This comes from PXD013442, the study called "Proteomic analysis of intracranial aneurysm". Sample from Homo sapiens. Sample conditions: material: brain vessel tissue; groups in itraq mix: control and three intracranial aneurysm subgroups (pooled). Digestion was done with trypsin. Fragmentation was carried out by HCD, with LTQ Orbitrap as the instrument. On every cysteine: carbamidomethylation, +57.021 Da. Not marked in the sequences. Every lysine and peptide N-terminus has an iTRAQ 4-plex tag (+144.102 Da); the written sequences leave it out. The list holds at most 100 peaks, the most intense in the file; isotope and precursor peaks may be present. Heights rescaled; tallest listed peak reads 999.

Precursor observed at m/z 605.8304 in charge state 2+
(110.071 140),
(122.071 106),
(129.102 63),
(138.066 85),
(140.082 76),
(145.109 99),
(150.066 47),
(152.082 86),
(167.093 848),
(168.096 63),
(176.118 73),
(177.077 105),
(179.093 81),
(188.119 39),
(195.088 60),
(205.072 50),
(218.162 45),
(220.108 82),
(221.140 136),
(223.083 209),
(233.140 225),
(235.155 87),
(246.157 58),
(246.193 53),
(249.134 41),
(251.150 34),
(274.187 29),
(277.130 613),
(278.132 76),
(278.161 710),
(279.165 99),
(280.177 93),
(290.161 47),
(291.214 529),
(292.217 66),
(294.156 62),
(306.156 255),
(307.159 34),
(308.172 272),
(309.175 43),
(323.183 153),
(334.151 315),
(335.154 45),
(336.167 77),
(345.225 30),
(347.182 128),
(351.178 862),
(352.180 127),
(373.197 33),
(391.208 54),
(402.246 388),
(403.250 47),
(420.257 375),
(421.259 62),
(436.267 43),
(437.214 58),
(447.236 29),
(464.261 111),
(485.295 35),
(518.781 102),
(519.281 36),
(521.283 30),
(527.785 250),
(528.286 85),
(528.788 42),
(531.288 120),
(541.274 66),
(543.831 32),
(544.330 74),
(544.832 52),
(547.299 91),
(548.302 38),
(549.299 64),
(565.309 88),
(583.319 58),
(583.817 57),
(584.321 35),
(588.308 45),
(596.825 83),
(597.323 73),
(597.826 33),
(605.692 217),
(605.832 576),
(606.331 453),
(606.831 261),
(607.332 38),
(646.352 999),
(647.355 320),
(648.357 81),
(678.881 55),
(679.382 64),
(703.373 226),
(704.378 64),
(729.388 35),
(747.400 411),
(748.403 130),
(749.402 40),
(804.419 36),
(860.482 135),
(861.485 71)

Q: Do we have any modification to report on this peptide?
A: The answer is no.

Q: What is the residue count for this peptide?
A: Number of residues: 8.

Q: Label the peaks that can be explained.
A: 646.352 -> y4 | 605.832 -> precursor(2+) | 291.214 -> y1 | 606.331 -> precursor(2+) 13C | 402.246 -> y2-H2O | 420.257 -> y2 | 647.355 -> y4 13C | 606.831 -> precursor(2+) 13C2 | 703.373 -> y5 | 531.288 -> y3-H2O | 145.109 -> cleaved tag | 547.299 -> b4-H2O | 565.309 -> b4 | 596.825 -> precursor-H2O(2+) | 648.357 -> y4 13C2 | 597.323 -> precursor-H2O(2+) 13C | 292.217 -> y1 13C | 549.299 -> y3 | 704.378 -> y5 13C | 421.259 -> y2 13C | 403.250 -> y2-H2O 13C | 548.302 -> b4-H2O 13C | 607.332 -> precursor(2+) 13C3 | 597.826 -> precursor-H2O(2+) 13C2 | 345.225 -> b2 | 274.187 -> y1-NH3

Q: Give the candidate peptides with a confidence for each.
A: LSYGPEEK (confidence 0.99)

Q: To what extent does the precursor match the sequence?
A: -1.8 ppm, based on a calculated m/z of 605.8315.

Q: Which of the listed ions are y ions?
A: y1, y2, y3, y4 and y5.

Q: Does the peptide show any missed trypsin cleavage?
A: Missed cleavages: none.

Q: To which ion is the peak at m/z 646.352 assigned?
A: You are looking at y4 at m/z 646.352, which corresponds to the last 4 residues (PEEK), charge 1+.